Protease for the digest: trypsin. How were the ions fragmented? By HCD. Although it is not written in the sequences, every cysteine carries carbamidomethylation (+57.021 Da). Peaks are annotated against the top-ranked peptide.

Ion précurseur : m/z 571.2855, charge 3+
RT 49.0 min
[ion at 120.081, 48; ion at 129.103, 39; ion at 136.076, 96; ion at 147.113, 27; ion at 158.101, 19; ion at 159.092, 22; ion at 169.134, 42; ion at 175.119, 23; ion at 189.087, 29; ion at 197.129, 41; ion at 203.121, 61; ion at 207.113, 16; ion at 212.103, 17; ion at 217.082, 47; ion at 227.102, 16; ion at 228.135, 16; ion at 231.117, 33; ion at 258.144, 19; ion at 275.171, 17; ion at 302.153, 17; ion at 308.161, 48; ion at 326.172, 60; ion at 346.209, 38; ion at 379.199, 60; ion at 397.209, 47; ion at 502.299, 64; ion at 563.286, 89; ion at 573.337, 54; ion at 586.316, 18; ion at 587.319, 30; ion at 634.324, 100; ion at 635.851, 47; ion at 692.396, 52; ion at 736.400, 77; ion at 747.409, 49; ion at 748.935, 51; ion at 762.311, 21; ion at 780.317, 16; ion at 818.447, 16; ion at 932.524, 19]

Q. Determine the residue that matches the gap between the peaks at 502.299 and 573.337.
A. Gap 71.038: alanine (A), residue mass 71.037.

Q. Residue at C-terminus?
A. K = lysine.

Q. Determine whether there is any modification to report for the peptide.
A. None.

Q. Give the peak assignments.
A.
* 136.076 = Y immonium
* 736.400 = y7
* 502.299 = y5
* 203.121 = a2
* 573.337 = y6
* 120.081 = F immonium
* 129.103 = y1-H2O
* 346.209 = y3
* 231.117 = b2
* 587.319 = int. PVYAGV
* 147.113 = y1
* 762.311 = b7-H2O
* 258.144 = y2-NH3
* 932.524 = y9
* 302.153 = b3
* 275.171 = y2
* 780.317 = b7
* 818.447 = y8-NH3
* 228.135 = int. AGV

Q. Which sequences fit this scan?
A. MVAFDESPVYAGVAQK [firm]

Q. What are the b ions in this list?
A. b2, b3 and b7.

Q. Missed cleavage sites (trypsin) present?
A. It has none.

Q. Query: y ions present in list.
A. y1, y2, y3, y5, y6, y7 and y9.

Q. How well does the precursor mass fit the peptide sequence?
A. m/z calculated: 571.2835. Resulting error: +3.5 ppm.